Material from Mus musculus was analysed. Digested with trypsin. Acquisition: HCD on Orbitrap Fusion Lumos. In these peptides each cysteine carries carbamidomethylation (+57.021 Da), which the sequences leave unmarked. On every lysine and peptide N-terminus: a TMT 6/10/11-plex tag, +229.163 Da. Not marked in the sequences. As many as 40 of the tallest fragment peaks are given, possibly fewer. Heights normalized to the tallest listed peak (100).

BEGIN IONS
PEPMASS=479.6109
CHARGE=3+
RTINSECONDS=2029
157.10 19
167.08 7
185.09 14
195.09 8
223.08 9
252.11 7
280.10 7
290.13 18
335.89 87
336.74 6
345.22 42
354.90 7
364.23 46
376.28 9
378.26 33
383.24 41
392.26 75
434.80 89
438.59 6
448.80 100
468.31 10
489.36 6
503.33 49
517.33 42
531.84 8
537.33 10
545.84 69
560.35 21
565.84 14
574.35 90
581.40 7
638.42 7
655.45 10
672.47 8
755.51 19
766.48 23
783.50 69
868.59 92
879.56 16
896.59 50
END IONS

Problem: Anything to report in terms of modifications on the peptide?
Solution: None to report.

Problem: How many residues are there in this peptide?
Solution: 12 residues long.

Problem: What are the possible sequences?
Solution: RVLGQLHGGPSS
ID confidence: 99%

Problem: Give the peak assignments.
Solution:
- 157.10: int PS-CO
- 167.08: int PS-H2O
- 185.09: int PS
- 195.09: int HG
- 252.11: int HGG
- 290.13: y3
- 392.26: b5++
- 448.80: b6++
- 468.31: b2-NH3
- 517.33: b7++
- 537.33: b8-NH3++
- 545.84: b8++
- 565.84: b9-NH3++
- 574.35: b9++
- 581.40: b3-NH3
- 638.42: b4-NH3
- 655.45: b4
- 755.51: a5
- 766.48: b5-NH3
- 783.50: b5
- 868.59: a6
- 879.56: b6-NH3
- 896.59: b6

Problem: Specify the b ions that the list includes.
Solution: b4, b5, b6, b7, b8 and b9.

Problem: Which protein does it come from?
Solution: Lysyl endopeptidase (Q7M135, Lysobacter enzymogenes), residues 204 to 215; it is shared, with other genes numbering 1.

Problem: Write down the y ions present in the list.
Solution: y3.

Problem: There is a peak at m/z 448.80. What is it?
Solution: Peak at m/z 448.80, assigned b6++: the first 6 residues (RVLGQL), charge 2+.